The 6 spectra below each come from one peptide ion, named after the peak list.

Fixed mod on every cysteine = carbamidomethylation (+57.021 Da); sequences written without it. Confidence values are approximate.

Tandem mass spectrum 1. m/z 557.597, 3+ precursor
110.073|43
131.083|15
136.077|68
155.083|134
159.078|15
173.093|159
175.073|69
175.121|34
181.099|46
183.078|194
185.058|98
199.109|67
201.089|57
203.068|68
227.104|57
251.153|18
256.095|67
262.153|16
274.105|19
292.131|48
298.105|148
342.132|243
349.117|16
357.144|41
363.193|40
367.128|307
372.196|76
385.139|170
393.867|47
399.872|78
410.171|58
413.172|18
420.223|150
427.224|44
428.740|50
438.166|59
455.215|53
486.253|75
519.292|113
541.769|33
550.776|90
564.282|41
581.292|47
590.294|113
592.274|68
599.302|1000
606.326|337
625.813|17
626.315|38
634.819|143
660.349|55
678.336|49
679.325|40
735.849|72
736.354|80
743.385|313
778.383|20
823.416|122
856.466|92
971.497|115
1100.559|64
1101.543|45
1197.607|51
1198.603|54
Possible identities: {"EADSAPEDLHSVGTSR": "99%"}
Source protein: Protein FAM13C (FAM13C, Q8NE31)
Peak assignments:
110.073|43 (imm(H))
131.083|15 (internal SA-CO)
136.077|68 (n/a)
155.083|134 (n/a)
159.078|15 (internal SA)
173.093|159 (a2)
175.073|69 (internal DS-CO)
175.121|34 (y1)
181.099|46 (n/a)
183.078|194 (b2-H2O)
185.058|98 (internal DS-H2O)
199.109|67 (internal PE-CO)
201.089|57 (b2)
203.068|68 (internal DS)
227.104|57 (internal PE)
251.153|18 (internal LH)
256.095|67 (internal ADS-H2O)
262.153|16 (y2)
274.105|19 (internal ADS)
292.131|48 (n/a)
298.105|148 (b3-H2O)
342.132|243 (internal PED)
349.117|16 (n/a)
357.144|41 (n/a)
363.193|40 (y7-H2O²⁺)
367.128|307 (n/a)
372.196|76 (y7²⁺)
385.139|170 (b4-H2O)
393.867|47 (n/a)
399.872|78 (n/a)
410.171|58 (n/a)
413.172|18 (internal APED)
420.223|150 (y4)
427.224|44 (n/a)
428.740|50 (y8²⁺)
438.166|59 (n/a)
455.215|53 (internal PEDL)
486.253|75 (y9²⁺)
519.292|113 (y5)
541.769|33 (y10-H2O²⁺)
550.776|90 (y10²⁺)
564.282|41 (n/a)
581.292|47 (n/a)
590.294|113 (y11-H2O²⁺)
592.274|68 (internal PEDLH)
599.302|1000 (y11²⁺)
606.326|337 (y6)
625.813|17 (y12-H2O²⁺)
626.315|38 (n/a)
634.819|143 (y12²⁺)
660.349|55 (n/a)
678.336|49 (y13²⁺)
679.325|40 (n/a)
735.849|72 (y14²⁺)
736.354|80 (y14²⁺+i)
743.385|313 (y7)
778.383|20 (n/a)
823.416|122 (n/a)
856.466|92 (y8)
971.497|115 (y9)
1100.559|64 (n/a)
1101.543|45 (n/a)
1197.607|51 (y11)
1198.603|54 (y11+i)

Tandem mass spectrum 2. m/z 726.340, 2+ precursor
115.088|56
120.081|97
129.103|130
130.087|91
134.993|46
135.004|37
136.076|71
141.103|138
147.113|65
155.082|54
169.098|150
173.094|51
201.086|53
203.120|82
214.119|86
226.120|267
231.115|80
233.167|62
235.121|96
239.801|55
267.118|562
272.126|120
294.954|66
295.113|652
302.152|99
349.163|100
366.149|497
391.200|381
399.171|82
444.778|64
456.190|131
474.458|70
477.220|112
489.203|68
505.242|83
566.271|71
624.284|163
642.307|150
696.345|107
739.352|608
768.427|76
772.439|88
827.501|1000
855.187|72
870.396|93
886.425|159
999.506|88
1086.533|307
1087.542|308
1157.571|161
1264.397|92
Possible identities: {"M[Oxidation]FASLFPHNPQF": "90%"}
Source protein: Ribosome production factor 1 (RPF1, Q9H9Y2)
Peak assignments:
115.088|56 (n/a)
120.081|97 (imm(F))
129.103|130 (n/a)
130.087|91 (n/a)
134.993|46 (n/a)
135.004|37 (n/a)
136.076|71 (n/a)
141.103|138 (n/a)
147.113|65 (n/a)
155.082|54 (n/a)
169.098|150 (n/a)
173.094|51 (n/a)
201.086|53 (n/a)
203.120|82 (n/a)
214.119|86 (n/a)
226.120|267 (internal PQ)
231.115|80 (b2-CH4SO)
233.167|62 (n/a)
235.121|96 (internal PH)
239.801|55 (n/a)
267.118|562 (a2)
272.126|120 (n/a)
294.954|66 (n/a)
295.113|652 (b2)
302.152|99 (b3-CH4SO)
349.163|100 (internal PHN)
366.149|497 (b3)
391.200|381 (y3)
399.171|82 (n/a)
444.778|64 (n/a)
456.190|131 (n/a)
474.458|70 (n/a)
477.220|112 (internal HNPQ)
489.203|68 (n/a)
505.242|83 (y4)
566.271|71 (b5)
624.284|163 (n/a)
642.307|150 (y5)
696.345|107 (n/a)
739.352|608 (y6)
768.427|76 (n/a)
772.439|88 (n/a)
827.501|1000 (n/a)
855.187|72 (n/a)
870.396|93 (n/a)
886.425|159 (y7)
999.506|88 (y8)
1086.533|307 (y9)
1087.542|308 (y9+i)
1157.571|161 (y10)
1264.397|92 (n/a)

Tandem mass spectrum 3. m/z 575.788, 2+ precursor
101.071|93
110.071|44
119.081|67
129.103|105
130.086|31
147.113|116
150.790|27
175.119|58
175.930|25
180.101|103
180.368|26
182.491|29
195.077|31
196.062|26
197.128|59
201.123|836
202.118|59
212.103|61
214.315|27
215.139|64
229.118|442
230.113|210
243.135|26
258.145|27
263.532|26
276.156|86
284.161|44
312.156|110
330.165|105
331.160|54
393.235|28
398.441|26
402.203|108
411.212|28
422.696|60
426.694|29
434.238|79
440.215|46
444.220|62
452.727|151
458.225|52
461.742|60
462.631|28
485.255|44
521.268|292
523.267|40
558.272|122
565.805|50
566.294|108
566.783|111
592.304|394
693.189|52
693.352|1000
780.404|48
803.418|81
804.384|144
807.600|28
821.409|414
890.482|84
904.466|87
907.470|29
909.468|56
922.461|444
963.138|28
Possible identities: {"DLTQTASSTAR": "90%"}
Peak assignments:
101.071|93 (imm(Q))
110.071|44 (n/a)
119.081|67 (n/a)
129.103|105 (n/a)
130.086|31 (n/a)
147.113|116 (n/a)
150.790|27 (n/a)
175.119|58 (y1)
175.930|25 (n/a)
180.101|103 (n/a)
180.368|26 (n/a)
182.491|29 (n/a)
195.077|31 (n/a)
196.062|26 (n/a)
197.128|59 (internal LT-H2O)
201.123|836 (a2)
202.118|59 (internal TQ-CO)
212.103|61 (internal TQ-H2O)
214.315|27 (n/a)
215.139|64 (internal LT)
229.118|442 (b2)
230.113|210 (internal TQ)
243.135|26 (n/a)
258.145|27 (n/a)
263.532|26 (n/a)
276.156|86 (n/a)
284.161|44 (n/a)
312.156|110 (b3-H2O)
330.165|105 (b3)
331.160|54 (internal TQT)
393.235|28 (n/a)
398.441|26 (n/a)
402.203|108 (y8-H2O²⁺)
411.212|28 (y8²⁺)
422.696|60 (n/a)
426.694|29 (n/a)
434.238|79 (y4)
440.215|46 (b4-H2O)
444.220|62 (n/a)
452.727|151 (y9-H2O²⁺)
458.225|52 (b4)
461.742|60 (n/a)
462.631|28 (n/a)
485.255|44 (n/a)
521.268|292 (y5)
523.267|40 (n/a)
558.272|122 (n/a)
565.805|50 (n/a)
566.294|108 (n/a)
566.783|111 (precursor-H2O²⁺)
592.304|394 (y6)
693.189|52 (n/a)
693.352|1000 (y7)
780.404|48 (n/a)
803.418|81 (n/a)
804.384|144 (b8)
807.600|28 (n/a)
821.409|414 (y8)
890.482|84 (n/a)
904.466|87 (n/a)
907.470|29 (n/a)
909.468|56 (n/a)
922.461|444 (y9)
963.138|28 (n/a)

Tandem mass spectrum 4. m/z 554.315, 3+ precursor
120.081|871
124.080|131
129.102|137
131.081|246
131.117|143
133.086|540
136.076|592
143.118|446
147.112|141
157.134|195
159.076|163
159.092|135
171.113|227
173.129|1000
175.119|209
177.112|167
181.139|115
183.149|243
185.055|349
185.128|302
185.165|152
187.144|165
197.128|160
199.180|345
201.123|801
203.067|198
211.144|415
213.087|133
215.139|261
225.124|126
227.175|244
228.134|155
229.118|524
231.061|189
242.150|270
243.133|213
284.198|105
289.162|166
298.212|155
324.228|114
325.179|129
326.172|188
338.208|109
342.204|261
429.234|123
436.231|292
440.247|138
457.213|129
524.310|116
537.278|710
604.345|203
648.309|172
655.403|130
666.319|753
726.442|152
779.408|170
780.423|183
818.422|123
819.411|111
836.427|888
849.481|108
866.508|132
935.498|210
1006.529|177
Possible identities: {"SLVELLAVGLETFNR": "99%"}
Source protein: Ectopic P granules protein 5 homolog (EPG5, Q9HCE0)
Peak assignments:
120.081|871 (imm(F))
124.080|131 (n/a)
129.102|137 (n/a)
131.081|246 (n/a)
131.117|143 (n/a)
133.086|540 (n/a)
136.076|592 (n/a)
143.118|446 (internal AV-CO)
147.112|141 (n/a)
157.134|195 (internal LA-CO)
159.076|163 (n/a)
159.092|135 (n/a)
171.113|227 (internal AV)
173.129|1000 (a2)
175.119|209 (y1)
177.112|167 (n/a)
181.139|115 (n/a)
183.149|243 (n/a)
185.055|349 (n/a)
185.128|302 (internal LA)
185.165|152 (n/a)
187.144|165 (n/a)
197.128|160 (n/a)
199.180|345 (internal LL-CO)
201.123|801 (b2)
203.067|198 (n/a)
211.144|415 (n/a)
213.087|133 (n/a)
215.139|261 (internal EL-CO)
225.124|126 (internal EL-H2O)
227.175|244 (internal LL)
228.134|155 (internal AVG)
229.118|524 (internal VE)
231.061|189 (n/a)
242.150|270 (n/a)
243.133|213 (internal EL)
284.198|105 (internal LAV)
289.162|166 (y2)
298.212|155 (internal LLA)
324.228|114 (n/a)
325.179|129 (n/a)
326.172|188 (n/a)
338.208|109 (n/a)
342.204|261 (internal LVE)
429.234|123 (b4)
436.231|292 (y3)
440.247|138 (n/a)
457.213|129 (n/a)
524.310|116 (b5-H2O)
537.278|710 (y4)
604.345|203 (n/a)
648.309|172 (y5-H2O)
655.403|130 (b6)
666.319|753 (y5)
726.442|152 (b7)
779.408|170 (y6)
780.423|183 (n/a)
818.422|123 (y7-H2O)
819.411|111 (n/a)
836.427|888 (y7)
849.481|108 (n/a)
866.508|132 (n/a)
935.498|210 (y8)
1006.529|177 (y9)

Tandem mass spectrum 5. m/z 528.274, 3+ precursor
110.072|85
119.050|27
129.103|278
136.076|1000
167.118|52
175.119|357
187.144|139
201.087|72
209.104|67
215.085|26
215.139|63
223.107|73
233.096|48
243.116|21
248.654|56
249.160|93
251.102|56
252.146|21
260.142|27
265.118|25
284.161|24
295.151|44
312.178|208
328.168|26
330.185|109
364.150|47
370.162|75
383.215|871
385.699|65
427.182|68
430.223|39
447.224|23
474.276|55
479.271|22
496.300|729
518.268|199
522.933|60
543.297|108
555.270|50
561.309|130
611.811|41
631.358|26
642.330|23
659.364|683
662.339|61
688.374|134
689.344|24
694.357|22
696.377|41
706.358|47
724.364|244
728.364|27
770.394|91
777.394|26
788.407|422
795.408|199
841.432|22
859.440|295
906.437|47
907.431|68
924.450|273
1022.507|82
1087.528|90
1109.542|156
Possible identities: {"KMTLSYAEYLAHR": "99%"}
Source protein: Nuclear protein AMMECR1 (AMMECR1, Q9Y4X0)
Peak assignments:
110.072|85 (imm(H))
119.050|27 (n/a)
129.103|278 (n/a)
136.076|1000 (imm(Y))
167.118|52 (n/a)
175.119|357 (y1)
187.144|139 (internal TL-CO)
201.087|72 (internal AE)
209.104|67 (internal AH)
215.085|26 (internal MT-H2O)
215.139|63 (internal TL)
223.107|73 (internal SY-CO)
233.096|48 (internal MT)
243.116|21 (b2-NH3)
248.654|56 (y4²⁺)
249.160|93 (n/a)
251.102|56 (internal SY)
252.146|21 (n/a)
260.142|27 (b2)
265.118|25 (n/a)
284.161|24 (n/a)
295.151|44 (y2-NH3)
312.178|208 (y2)
328.168|26 (n/a)
330.185|109 (y5²⁺)
364.150|47 (internal YAE)
370.162|75 (n/a)
383.215|871 (y3)
385.699|65 (y6-H2O²⁺)
427.182|68 (n/a)
430.223|39 (y7²⁺)
447.224|23 (n/a)
474.276|55 (b4)
479.271|22 (y4-NH3)
496.300|729 (y4)
518.268|199 (n/a)
522.933|60 (n/a)
543.297|108 (b5-H2O)
555.270|50 (y9²⁺)
561.309|130 (b5)
611.811|41 (y10²⁺)
631.358|26 (n/a)
642.330|23 (n/a)
659.364|683 (y5)
662.339|61 (y11²⁺)
688.374|134 (n/a)
689.344|24 (n/a)
694.357|22 (n/a)
696.377|41 (a6)
706.358|47 (b6-H2O)
724.364|244 (b6)
728.364|27 (n/a)
770.394|91 (y6-H2O)
777.394|26 (b7-H2O)
788.407|422 (y6)
795.408|199 (b7)
841.432|22 (y7-H2O)
859.440|295 (y7)
906.437|47 (b8-H2O)
907.431|68 (b8-NH3)
924.450|273 (b8)
1022.507|82 (y8)
1087.528|90 (n/a)
1109.542|156 (y9)

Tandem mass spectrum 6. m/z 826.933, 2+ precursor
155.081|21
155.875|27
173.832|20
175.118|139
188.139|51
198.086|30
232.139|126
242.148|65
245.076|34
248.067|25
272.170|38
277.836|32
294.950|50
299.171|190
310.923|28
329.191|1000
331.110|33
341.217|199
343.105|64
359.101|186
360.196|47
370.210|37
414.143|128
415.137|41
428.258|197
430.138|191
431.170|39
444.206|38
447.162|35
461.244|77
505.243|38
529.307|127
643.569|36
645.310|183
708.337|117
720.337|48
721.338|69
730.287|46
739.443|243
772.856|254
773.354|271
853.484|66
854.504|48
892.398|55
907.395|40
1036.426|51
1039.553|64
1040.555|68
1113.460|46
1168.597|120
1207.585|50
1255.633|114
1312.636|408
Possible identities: {"[Acetyl]-VAKGSEGENPLTVPGR": "99%"}
Source protein: Rab11 family-interacting protein 1 (RAB11FIP1, Q6WKZ4)
Peak assignments:
155.081|21 (internal PG)
155.875|27 (n/a)
173.832|20 (n/a)
175.118|139 (y1)
188.139|51 (n/a)
198.086|30 (n/a)
232.139|126 (y2)
242.148|65 (n/a)
245.076|34 (n/a)
248.067|25 (n/a)
272.170|38 (n/a)
277.836|32 (n/a)
294.950|50 (n/a)
299.171|190 (n/a)
310.923|28 (n/a)
329.191|1000 (y3)
331.110|33 (n/a)
341.217|199 (b3)
343.105|64 (n/a)
359.101|186 (n/a)
360.196|47 (n/a)
370.210|37 (n/a)
414.143|128 (n/a)
415.137|41 (n/a)
428.258|197 (y4)
430.138|191 (n/a)
431.170|39 (n/a)
444.206|38 (n/a)
447.162|35 (n/a)
461.244|77 (n/a)
505.243|38 (n/a)
529.307|127 (y5)
643.569|36 (n/a)
645.310|183 (n/a)
708.337|117 (n/a)
720.337|48 (n/a)
721.338|69 (n/a)
730.287|46 (n/a)
739.443|243 (y7)
772.856|254 (n/a)
773.354|271 (n/a)
853.484|66 (y8)
854.504|48 (n/a)
892.398|55 (n/a)
907.395|40 (n/a)
1036.426|51 (n/a)
1039.553|64 (y10)
1040.555|68 (y10+i)
1113.460|46 (n/a)
1168.597|120 (y11)
1207.585|50 (b12-H2O)
1255.633|114 (y12)
1312.636|408 (y13)

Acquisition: Biological source: Homo sapiens. Fragmentation method: HCD.